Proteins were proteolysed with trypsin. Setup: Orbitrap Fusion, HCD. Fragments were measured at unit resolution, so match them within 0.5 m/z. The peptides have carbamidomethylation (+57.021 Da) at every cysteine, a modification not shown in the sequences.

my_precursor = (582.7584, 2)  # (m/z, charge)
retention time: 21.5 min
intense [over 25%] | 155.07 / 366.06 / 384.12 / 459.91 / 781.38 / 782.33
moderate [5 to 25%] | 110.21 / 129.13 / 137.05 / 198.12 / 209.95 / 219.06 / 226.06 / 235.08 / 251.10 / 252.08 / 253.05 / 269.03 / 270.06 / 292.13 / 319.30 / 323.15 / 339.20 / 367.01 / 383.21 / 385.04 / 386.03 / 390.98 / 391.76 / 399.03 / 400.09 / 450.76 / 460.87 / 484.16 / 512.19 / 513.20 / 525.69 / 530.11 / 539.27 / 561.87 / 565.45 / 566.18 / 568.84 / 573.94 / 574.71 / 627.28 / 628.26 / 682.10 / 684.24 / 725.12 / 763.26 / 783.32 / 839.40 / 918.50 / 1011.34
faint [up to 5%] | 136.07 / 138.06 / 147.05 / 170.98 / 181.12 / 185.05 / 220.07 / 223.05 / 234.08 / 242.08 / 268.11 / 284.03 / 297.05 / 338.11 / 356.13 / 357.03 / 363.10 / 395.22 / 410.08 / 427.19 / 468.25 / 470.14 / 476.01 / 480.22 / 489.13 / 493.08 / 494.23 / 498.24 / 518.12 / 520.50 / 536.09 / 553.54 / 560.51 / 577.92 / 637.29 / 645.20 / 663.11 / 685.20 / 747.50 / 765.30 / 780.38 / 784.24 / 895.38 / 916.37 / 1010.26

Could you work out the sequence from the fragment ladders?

The precursor sits at m/z 582.7584 with charge 2+, so the neutral mass is 1163.502 Da.

Reading from the C-terminal end, the y series starts at water plus a proton (19.018):
y 155.07: +136.05 = a stretch that the mass alone does not identify
y 270.06: +114.99 = D
y 383.21: +113.15 = L/I
y 498.24: +115.03 = D
y 627.28: +129.04 = E
y 684.24: +56.96 = G
y 781.38: +97.14 = P
y 918.50: +137.12 = H
Step from the final y ion to the whole peptide (MH+): 246.01 = perhaps D + M, or F + V, or M(+15.99) + V (order unknown)

From the N-terminus, the b series, with one proton (1.007) as its origin:
b 384.12: +383.11 = a stretch that the mass alone does not identify
b 895.38: +511.26 = a stretch that the mass alone does not identify
Step from the final b ion to the whole peptide (MH+ - H2O): 251.12 = perhaps H + N (order unknown)

These steps get as far as (246.01 Da)HPGEDLD(136.05 Da), leaving the gaps open. L stands for leucine or isoleucine, which have the same mass.

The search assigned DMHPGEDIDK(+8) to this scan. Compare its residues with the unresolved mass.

246.01: DM, 246.067 by calculation
136.05: K(+8), 136.109 by calculation
Calculated mass 1163.501 Da; observed 1163.502 Da.

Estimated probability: 0.99
Peak labels: 155.07: y1, 270.06: y2, 383.21: y3, 498.24: y4, 627.28: y5, 684.24: y6, 781.38: y7, 918.50: y8, 459.91: y8²⁺, 525.69: y9²⁺, 384.12: b3, 895.38: b8, 137.05: y1-H2O, 252.08: y2-H2O, 480.22: y4-H2O, 450.76: y8-H2O²⁺, 366.06: b3-H2O, 219.06: a2, 356.13: a3, 573.94: parent-H2O²⁺, 110.21: H immonium, 367.01: b3-H2O isotope, 385.04: b3 isotope, 628.26: y5 isotope, 685.20: y6 isotope